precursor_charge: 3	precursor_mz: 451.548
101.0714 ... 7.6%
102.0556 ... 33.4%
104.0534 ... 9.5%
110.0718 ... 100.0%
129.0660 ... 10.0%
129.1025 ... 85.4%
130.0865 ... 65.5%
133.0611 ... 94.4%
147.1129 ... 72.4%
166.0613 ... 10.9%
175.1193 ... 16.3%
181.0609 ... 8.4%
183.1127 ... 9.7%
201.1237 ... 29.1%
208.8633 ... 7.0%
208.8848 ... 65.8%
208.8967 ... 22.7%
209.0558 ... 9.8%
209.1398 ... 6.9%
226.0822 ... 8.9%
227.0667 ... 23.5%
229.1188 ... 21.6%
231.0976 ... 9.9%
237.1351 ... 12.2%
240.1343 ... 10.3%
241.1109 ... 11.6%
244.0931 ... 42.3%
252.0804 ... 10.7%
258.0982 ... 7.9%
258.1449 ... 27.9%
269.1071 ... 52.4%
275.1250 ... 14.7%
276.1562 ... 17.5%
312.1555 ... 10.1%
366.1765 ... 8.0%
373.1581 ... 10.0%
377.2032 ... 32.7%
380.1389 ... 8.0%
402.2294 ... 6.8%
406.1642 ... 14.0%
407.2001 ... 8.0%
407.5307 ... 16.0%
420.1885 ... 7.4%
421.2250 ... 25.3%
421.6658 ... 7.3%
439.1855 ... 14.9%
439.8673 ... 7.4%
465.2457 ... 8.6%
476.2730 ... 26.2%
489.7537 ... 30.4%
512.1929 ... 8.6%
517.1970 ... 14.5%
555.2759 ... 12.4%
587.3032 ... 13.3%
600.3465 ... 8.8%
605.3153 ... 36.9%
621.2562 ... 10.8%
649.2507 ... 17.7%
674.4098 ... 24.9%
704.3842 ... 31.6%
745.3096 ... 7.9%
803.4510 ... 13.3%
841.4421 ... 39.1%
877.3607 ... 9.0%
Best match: DQMHHVEVTEK
Match confidence: firm, 99%
Elemental formula: C56H89N17O20S
Theoretical neutral mass: 1351.6190 Da
Protein: Thymosin beta (BOX15_Mlig018236g1, A0A267EH22)
Protein positions: 17-27
Protein's organism: Macrostomum lignano
Measured neutral mass: 1351.622 Da
Fragment annotation:
101.0714 ... 7.6% <immonium Q>
102.0556 ... 33.4% <immonium E>
104.0534 ... 9.5% <immonium M>
110.0718 ... 100.0% <immonium H>
129.0660 ... 10.0% <?>
129.1025 ... 85.4% <y1-18>
130.0865 ... 65.5% <y1-17>
133.0611 ... 94.4% <?>
147.1129 ... 72.4% <y1>
166.0613 ... 10.9% <?>
175.1193 ... 16.3% <?>
181.0609 ... 8.4% <?>
183.1127 ... 9.7% <int(VT-18)>
201.1237 ... 29.1% <int(VT)>
208.8633 ... 7.0% <?>
208.8848 ... 65.8% <?>
208.8967 ... 22.7% <?>
209.0558 ... 9.8% <?>
209.1398 ... 6.9% <int(HV-28)>
226.0822 ... 8.9% <b2-18>
227.0667 ... 23.5% <b2-17>
229.1188 ... 21.6% <int(VE)>
231.0976 ... 9.9% <int(TE)>
237.1351 ... 12.2% <int(HV)>
240.1343 ... 10.3% <?>
241.1109 ... 11.6% <int(MH-28)>
244.0931 ... 42.3% <b2>
252.0804 ... 10.7% <?>
258.0982 ... 7.9% <?>
258.1449 ... 27.9% <y2-18>
269.1071 ... 52.4% <int(MH)>
275.1250 ... 14.7% <int(HH)>
276.1562 ... 17.5% <y2>
312.1555 ... 10.1% <?>
366.1765 ... 8.0% <int(HVE)>
373.1581 ... 10.0% <?>
377.2032 ... 32.7% <y3>
380.1389 ... 8.0% <?>
402.2294 ... 6.8% <?>
406.1642 ... 14.0% <int(MHH)>
407.2001 ... 8.0% <?>
407.5307 ... 16.0% <?>
420.1885 ... 7.4% <?>
421.2250 ... 25.3% <y7^2>
421.6658 ... 7.3% <?>
439.1855 ... 14.9% <b7^2>
439.8673 ... 7.4% <?>
465.2457 ... 8.6% <int(HVEV)>
476.2730 ... 26.2% <y4>
489.7537 ... 30.4% <y8^2>
512.1929 ... 8.6% <b4>
517.1970 ... 14.5% <?>
555.2759 ... 12.4% <y9^2>
587.3032 ... 13.3% <y5-18>
600.3465 ... 8.8% <?>
605.3153 ... 36.9% <y5>
621.2562 ... 10.8% <a5>
649.2507 ... 17.7% <b5>
674.4098 ... 24.9% <?>
704.3842 ... 31.6% <y6>
745.3096 ... 7.9% <?>
803.4510 ... 13.3% <?>
841.4421 ... 39.1% <y7>
877.3607 ... 9.0% <b7>

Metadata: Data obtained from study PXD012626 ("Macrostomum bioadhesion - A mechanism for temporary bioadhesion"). Species of origin: Macrostomum lignano. Conditions of this sample: strain: DV1; material: tail tissue; extract: deglycosylated. Digested with trypsin. MS instrument: Q Exactive | fragmentation: HCD.